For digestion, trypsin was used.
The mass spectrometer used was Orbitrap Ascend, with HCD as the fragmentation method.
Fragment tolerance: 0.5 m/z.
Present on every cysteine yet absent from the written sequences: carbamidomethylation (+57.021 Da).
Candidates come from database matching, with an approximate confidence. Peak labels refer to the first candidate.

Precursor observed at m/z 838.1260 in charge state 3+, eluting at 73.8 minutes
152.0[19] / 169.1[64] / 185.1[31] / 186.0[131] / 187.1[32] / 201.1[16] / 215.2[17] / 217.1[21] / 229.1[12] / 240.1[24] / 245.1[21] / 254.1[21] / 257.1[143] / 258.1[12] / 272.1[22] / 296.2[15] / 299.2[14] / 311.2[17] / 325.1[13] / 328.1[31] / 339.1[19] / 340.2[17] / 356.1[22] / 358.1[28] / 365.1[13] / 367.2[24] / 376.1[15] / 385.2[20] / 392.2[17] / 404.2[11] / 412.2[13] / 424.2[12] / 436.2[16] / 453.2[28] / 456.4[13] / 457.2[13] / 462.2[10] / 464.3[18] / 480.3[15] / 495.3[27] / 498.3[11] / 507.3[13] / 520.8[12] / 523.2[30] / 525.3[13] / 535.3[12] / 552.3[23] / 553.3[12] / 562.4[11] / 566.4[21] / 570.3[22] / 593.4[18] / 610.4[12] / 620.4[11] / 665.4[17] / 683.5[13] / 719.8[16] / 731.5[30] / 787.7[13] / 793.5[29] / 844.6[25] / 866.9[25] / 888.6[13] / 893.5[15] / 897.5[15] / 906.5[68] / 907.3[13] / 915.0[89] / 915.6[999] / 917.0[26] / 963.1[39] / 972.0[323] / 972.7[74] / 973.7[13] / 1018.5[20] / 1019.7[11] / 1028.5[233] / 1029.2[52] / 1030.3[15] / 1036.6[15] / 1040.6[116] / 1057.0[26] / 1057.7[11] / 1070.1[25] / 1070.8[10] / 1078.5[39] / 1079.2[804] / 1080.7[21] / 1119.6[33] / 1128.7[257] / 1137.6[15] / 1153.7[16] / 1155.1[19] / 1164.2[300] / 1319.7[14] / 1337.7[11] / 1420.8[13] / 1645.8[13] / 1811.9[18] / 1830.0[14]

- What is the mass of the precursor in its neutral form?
  2511.356 Da; that is (m/z − 1.00728) times 3.

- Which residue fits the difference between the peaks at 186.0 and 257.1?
  The difference is 71.1, which corresponds to alanine (A), residue mass 71.0.

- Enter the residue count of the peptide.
  Peptide length = 23 residues.

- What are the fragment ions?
  915.6 y16++
1079.2 y19++
972.0 y17++
1164.2 y21++
1128.7 y20++
1028.5 y18++
257.1 b3+
186.0 b2+
906.5 y16-H2O++
169.1 b2-NH3+
963.1 y17-H2O++
328.1 a4+
185.1 y1+
793.5 y14++
1070.1 y19-H2O++
866.9 y15++
240.1 b3-NH3+
552.3 b6-H2O+
570.3 b6+
356.1 b4+
1018.5 y9-H2O+
1019.7 y9-H2O+ isotope

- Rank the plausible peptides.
  GQAVTLLPFFTSLTGGSLEELR(+10.01)R(+10.01), probability 99%

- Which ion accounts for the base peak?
  The peak at m/z 915.6 comes from y16++, that is, the last 16 residues (PFFTSLTGGSLEELRR), charge 2+.